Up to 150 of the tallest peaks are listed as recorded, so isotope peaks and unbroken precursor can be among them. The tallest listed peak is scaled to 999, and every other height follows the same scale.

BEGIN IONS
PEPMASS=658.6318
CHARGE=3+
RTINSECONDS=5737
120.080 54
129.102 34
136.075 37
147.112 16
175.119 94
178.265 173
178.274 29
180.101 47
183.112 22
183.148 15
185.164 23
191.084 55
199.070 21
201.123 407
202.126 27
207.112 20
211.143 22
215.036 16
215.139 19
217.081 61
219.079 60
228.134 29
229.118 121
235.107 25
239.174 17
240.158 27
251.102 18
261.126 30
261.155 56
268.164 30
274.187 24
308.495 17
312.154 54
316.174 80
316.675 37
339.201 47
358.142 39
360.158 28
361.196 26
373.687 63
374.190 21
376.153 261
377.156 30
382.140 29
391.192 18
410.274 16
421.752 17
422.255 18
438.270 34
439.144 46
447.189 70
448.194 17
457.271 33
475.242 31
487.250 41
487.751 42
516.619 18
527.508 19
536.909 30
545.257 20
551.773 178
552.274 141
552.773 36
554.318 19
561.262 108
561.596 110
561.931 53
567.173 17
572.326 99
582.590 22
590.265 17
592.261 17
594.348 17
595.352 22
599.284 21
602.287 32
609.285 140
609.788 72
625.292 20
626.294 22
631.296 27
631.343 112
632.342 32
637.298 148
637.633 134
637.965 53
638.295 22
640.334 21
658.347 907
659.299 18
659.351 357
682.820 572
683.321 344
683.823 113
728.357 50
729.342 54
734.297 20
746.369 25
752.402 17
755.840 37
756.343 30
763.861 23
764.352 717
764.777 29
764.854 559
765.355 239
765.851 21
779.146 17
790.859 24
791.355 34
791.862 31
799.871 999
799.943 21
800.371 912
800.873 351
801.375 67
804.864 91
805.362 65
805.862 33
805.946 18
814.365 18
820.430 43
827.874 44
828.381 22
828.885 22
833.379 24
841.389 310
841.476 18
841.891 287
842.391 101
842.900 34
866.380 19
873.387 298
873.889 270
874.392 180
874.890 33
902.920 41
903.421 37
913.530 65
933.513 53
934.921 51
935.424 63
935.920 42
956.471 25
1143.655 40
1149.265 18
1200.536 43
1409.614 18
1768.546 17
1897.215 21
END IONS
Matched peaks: 175.12 y1, 361.20 y2, 475.24 y3, 631.34 y4, 316.17 y4 2+, 746.37 y5, 373.69 y5 2+, 487.25 y7 2+, 551.77 y8 2+, 609.29 y9 2+, 682.82 y10 2+, 764.35 y11 2+, 799.87 y12 2+, 873.39 y13 2+, 582.59 y13 3+, 229.12 b2, 376.15 b3, 447.19 b4, 729.34 y5-NH3, 956.47 y7-NH3, 1200.54 y9-NH3, 755.84 y11-NH3 2+, 790.86 y12-H2O 2+, 791.36 y12-NH3 2+, 841.39 y13-CH4SO 2+, 312.15 b3-CH4SO, 358.14 b3-H2O, 201.12 a2, 637.30 precursor-CH4SO 3+, 191.08 internal-M[Oxidation]A-CO, 207.11 internal-AY-CO, 219.08 internal-M[Oxidation]A, 228.13 internal-NL, 235.11 internal-AY, 261.13 internal-LM[Oxidation], 382.14 internal-M[Oxidation]AY, 120.08 immonium F, 136.08 immonium Y, 202.13 a2 isotope, 316.68 y4 2+ isotope, 374.19 y5 2+ isotope, 377.16 b3 isotope, 448.19 b4 isotope, 487.75 y7 2+ isotope, 552.27 y8 2+ isotope, 552.77 y8 2+ 2nd isotope, 609.79 y9 2+ isotope, 632.34 y4 isotope, 637.63 precursor-CH4SO 3+ isotope, 637.97 precursor-CH4SO 3+ 2nd isotope, 638.30 precursor-CH4SO 3+ 3rd isotope, 683.32 y10 2+ isotope, 683.82 y10 2+ 2nd isotope, 756.34 y11-NH3 2+ isotope, 764.85 y11 2+ isotope, 765.36 y11 2+ 2nd isotope, 765.85 y11 2+ 3rd isotope, 791.86 y12-NH3 2+ isotope, 800.37 y12 2+ isotope, 800.87 y12 2+ 2nd isotope, 801.38 y12 2+ 3rd isotope, 841.89 y13-CH4SO 2+ isotope, 842.39 y13-CH4SO 2+ 2nd isotope, 842.90 y13-CH4SO 2+ 3rd isotope, 873.89 y13 2+ isotope, 874.39 y13 2+ 2nd isotope, 874.89 y13 2+ 3rd isotope
Top hit: DLM[Oxidation]AYFDENLN[Deamidated]RNWR - 0.99
Formula: C86H124N24O28S; Share of listed intensity explained: 71%; Cleavages seen: 12 of 14; Protein's organism: Saccharomyces cerevisiae; Neutral mass: 1972.874 Da; Residues whose order the peaks leave open: D1-L2, N9-L10

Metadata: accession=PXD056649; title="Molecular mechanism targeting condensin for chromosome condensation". Taxon: Saccharomyces cerevisiae. Conditions of this sample: material: recombinant Sgo1 (350-590) with Ycg1 (6-932, delta 499-555)-Brn1 (384-529); treatment: BS3 crosslinking; extract: gel band, trypsin digest. Proteins were digested with trypsin. Mass spectrometer used: Orbitrap Fusion Lumos.